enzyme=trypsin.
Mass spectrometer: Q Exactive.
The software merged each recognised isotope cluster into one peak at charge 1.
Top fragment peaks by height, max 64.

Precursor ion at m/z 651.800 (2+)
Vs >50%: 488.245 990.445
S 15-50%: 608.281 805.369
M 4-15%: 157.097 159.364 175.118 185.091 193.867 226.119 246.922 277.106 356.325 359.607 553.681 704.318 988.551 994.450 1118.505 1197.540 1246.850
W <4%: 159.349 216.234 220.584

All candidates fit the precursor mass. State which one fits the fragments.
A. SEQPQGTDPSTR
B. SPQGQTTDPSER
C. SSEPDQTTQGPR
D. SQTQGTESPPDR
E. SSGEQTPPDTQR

Best fit: B

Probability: 99%
Annotation:
488.245: y4
990.445: y9
805.369: y7
608.281: y11(2+)
1197.540: y11-H2O
157.097: a2
704.318: y6
185.091: b2
1118.505: y10
175.118: y1
226.119: int. PQ